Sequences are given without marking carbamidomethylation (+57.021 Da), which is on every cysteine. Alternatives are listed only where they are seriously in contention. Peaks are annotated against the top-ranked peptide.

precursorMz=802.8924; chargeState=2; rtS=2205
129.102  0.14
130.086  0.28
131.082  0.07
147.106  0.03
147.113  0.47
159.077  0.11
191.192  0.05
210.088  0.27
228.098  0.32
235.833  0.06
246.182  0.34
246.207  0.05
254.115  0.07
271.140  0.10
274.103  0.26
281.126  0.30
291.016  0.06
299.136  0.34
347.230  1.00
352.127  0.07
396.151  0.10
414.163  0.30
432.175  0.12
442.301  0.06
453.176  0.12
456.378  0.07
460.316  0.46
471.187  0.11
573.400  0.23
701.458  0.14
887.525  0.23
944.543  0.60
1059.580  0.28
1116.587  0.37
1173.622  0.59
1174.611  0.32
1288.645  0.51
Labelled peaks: 147.113 y1+ +K | 246.182 y2+ +V | 347.230 y3+ +T | 460.316 y4+ +L | 573.400 y5+ +L | 701.458 y6+ +Q | 887.525 y8+ +GE | 944.543 y9+ +G | 1059.580 y10+ +D | 1116.587 y11+ +G | 1173.622 y12+ +G | 1288.645 y13+ +D | 159.077 b2+ +GT | 432.175 b5+ +SAD | 129.102 y1-H2O+ | 130.086 y1-NH3+ | 442.301 y4-H2O+ | 228.098 b3-H2O+ | 299.136 b4-H2O+ | 414.163 b5-H2O+ | 471.187 b6-H2O+ | 131.082 a2+ | 274.103 internal-SAD
Best match: GTSADGGDGGEQLLTVK
Confidence: 99%
Mods: none
Formula: C65H109N19O28
Explained intensity: 81%
Bonds covered: 13 of 16
From protein: Ribosomal protein S6 kinase alpha-5 (RPS6KA5, O75582)
Protein's organism: Homo sapiens

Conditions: Derived from Homo sapiens. Ions fragmented via HCD.